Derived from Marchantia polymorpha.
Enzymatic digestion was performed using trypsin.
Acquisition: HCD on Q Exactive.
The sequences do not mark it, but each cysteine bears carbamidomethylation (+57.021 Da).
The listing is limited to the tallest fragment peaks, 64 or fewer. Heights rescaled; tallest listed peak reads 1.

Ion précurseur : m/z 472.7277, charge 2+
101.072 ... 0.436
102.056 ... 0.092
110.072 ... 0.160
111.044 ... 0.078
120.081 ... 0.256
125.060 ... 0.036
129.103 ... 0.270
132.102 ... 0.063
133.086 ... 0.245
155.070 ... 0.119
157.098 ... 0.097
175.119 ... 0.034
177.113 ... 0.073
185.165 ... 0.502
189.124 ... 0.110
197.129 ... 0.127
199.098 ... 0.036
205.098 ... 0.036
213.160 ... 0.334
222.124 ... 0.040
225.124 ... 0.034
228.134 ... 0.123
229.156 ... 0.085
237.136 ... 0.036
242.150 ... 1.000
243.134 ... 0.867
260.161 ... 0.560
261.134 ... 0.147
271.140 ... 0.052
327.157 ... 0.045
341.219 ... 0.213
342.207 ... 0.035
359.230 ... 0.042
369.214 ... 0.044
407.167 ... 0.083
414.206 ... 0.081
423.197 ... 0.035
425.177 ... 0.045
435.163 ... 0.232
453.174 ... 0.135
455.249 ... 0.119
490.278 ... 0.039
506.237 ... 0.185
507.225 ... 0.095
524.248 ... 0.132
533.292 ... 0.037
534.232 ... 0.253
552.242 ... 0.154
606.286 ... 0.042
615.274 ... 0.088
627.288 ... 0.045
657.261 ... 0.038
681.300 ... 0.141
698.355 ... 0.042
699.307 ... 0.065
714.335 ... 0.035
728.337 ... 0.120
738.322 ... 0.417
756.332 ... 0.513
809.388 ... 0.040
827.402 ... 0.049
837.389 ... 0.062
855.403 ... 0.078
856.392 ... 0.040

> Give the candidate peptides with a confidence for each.
EGEHVFGVA (99%)

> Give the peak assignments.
{"y2": 189.12, "b4": 453.17, "b5": 552.24, "b6": 699.31, "b7": 756.33, "b8": 855.40, "y3-H2O": 228.13, "b4-H2O": 435.16, "b5-H2O": 534.23, "b6-H2O": 681.30, "b7-H2O": 738.32, "b8-H2O": 837.39, "a1": 102.06, "a4": 425.18, "a5": 524.25, "a7": 728.34, "a8": 827.40, "internal GEHV": 423.20, "H immonium": 110.07, "F immonium": 120.08}

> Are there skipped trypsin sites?
Zero missed sites.

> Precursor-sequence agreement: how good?
The deviation from the calculated m/z of 472.7272 is +1.0 ppm.